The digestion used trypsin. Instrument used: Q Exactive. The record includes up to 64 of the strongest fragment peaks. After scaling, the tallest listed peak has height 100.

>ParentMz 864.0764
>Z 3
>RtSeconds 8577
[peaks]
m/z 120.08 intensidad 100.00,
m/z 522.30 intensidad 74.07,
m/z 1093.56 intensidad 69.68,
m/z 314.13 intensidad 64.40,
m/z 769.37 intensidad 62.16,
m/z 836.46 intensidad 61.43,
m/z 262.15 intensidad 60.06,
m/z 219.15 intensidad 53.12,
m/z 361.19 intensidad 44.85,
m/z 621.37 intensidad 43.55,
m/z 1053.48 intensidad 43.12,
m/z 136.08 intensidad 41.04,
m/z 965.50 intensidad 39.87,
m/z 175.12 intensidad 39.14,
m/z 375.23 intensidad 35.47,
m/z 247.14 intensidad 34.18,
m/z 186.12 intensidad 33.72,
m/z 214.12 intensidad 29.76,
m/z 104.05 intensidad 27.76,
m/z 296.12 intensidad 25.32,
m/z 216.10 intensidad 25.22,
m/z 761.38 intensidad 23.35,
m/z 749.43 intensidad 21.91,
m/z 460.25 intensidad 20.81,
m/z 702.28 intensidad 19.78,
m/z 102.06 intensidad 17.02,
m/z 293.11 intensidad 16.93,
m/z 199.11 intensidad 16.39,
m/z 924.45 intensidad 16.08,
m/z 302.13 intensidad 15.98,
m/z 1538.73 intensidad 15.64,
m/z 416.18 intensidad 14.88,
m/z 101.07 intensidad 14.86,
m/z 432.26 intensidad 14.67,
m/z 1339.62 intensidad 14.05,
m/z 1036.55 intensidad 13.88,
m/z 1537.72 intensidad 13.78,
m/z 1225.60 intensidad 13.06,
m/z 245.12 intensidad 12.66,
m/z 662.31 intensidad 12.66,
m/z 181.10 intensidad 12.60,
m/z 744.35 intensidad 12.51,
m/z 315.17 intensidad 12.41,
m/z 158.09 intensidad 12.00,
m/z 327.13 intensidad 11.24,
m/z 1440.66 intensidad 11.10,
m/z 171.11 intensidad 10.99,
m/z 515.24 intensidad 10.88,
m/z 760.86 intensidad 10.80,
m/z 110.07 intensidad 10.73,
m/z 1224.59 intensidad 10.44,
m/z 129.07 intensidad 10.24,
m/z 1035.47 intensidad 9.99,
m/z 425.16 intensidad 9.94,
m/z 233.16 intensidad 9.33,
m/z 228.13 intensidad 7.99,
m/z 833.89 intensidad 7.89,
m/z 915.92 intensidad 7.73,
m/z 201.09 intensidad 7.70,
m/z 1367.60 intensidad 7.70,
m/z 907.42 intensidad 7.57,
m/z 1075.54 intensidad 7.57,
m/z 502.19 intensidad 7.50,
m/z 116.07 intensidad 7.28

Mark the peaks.
101.07 = Imm-Q; 102.06 = Imm-E; 104.05 = Imm-M; 120.08 = Imm-F; 129.07 = GA internal; 136.08 = Imm-Y; 158.09 = y1-NH3; 171.11 = PT-CO internal; 175.12 = y1; 181.10 = PT-H2O internal; 186.12 = VN-CO internal; 199.11 = PT internal; 201.09 = AE internal; 214.12 = VN internal; 216.10 = SQ internal; 219.15 = a2; 228.13 = QV internal; 245.12 = y2-NH3; 247.14 = b2; 262.15 = y2; 293.11 = YE internal; 296.12 = PTD-H2O internal; 302.13 = VSD internal; 314.13 = PTD internal; 315.17 = SQV internal; 361.19 = b3; 375.23 = y3; 416.18 = NVSD internal; 432.26 = a4; 460.25 = b4; 502.19 = PTDMG internal; 522.30 = y4; 621.37 = y5; 662.31 = b6; 744.35 = b7-NH3; 749.43 = y6; 761.38 = b7; 769.37 = y14²⁺; 833.89 = y15²⁺; 836.46 = y7; 907.42 = b8-NH3; 924.45 = b8; 965.50 = y8; 1035.47 = b9-H2O; 1053.48 = b9; 1075.54 = y10-H2O; 1093.56 = y10; 1224.59 = y11; 1225.60 = y11 iso1; 1339.62 = y12; 1440.66 = y13; 1537.72 = y14; 1538.73 = y14 iso1

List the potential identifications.
  FVNVSDVYEPTDMGAESQVFISR	99%

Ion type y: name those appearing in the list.
y1, y2, y3, y4, y5, y6, y7, y8, y10, y11, y12, y13, y14 and y15.